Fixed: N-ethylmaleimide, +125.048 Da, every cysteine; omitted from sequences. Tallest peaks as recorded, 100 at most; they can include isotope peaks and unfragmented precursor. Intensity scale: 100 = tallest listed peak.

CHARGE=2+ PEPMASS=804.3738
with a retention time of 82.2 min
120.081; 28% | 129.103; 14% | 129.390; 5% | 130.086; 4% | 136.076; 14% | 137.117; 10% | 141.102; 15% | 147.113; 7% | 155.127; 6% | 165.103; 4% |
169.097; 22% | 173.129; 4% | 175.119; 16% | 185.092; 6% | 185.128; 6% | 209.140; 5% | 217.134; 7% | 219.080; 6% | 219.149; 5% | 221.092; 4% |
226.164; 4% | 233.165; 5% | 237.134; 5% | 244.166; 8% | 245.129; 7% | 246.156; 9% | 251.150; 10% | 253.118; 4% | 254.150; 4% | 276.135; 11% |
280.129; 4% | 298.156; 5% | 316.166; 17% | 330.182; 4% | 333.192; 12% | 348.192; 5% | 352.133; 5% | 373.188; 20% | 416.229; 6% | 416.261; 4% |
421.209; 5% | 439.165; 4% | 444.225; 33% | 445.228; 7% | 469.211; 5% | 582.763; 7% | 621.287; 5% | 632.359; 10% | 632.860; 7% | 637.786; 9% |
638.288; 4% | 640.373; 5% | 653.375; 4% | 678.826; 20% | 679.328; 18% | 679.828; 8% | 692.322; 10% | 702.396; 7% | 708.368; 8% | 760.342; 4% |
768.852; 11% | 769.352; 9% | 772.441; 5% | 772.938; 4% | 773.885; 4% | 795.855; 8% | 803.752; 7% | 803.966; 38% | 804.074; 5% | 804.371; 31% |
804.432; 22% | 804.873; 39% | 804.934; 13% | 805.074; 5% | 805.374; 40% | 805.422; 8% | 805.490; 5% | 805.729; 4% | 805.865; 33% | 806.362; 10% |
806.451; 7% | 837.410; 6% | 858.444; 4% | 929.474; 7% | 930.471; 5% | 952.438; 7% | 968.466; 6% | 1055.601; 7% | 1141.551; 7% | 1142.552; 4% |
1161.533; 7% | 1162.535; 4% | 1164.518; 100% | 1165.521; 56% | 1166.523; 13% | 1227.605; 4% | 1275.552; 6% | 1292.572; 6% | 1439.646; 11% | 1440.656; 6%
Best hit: APFQPDDQ[+0.9840]YEQLR (99%)
PTMs: deamidation on Q8 | Calculated mass: 1606.7264 Da | Mass error: +4.2 ppm | Explained intensity: 54% | Bonds covered: 9 of 12 | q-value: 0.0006 | Protein match: SD01637p (Paip1, Q7K581) | Location: 5-17 | Species: Drosophila melanogaster
Labelled peaks: Imm-F = 120.081; Imm-Y = 136.076; a2 = 141.102; b2 = 169.097; y1 = 175.119; int PF-CO = 217.134; int PF = 245.129; int FQ = 276.135; b3-H2O = 298.156; b3 = 316.166; int PFQ = 373.188; a4 = 416.229; y3 = 416.261; b4 = 444.225; b4 iso1 = 445.228; y9²⁺ = 582.763; y10-H2O²⁺ = 637.786; y10-H2O²⁺ iso1 = 638.288; y5 = 708.368; y12-NH3²⁺ = 760.342; y12²⁺ = 768.852; y12²⁺ iso1 = 769.352; precursor-NH3²⁺ = 795.855; precursor²⁺ = 804.371; precursor²⁺ iso1 = 804.873; precursor²⁺ iso2 = 805.374; y6 = 837.410; y7 = 952.438; y9 = 1164.518; y9 iso1 = 1165.521; y9 iso2 = 1166.523; y10-NH3 = 1275.552; y10 = 1292.572; y11 = 1439.646; y11 iso1 = 1440.656

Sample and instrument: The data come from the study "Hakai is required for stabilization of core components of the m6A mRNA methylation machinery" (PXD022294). Sample: Drosophila melanogaster. Recorded for this sample: strain: S2R+; material: cells; silac mix: Hakai knockdown (heavy) vs lacZ control knockdown (light), forward. Enzyme used for proteolysis: trypsin. The measurements used Q Exactive Plus as the mass spectrometer and HCD for fragmentation.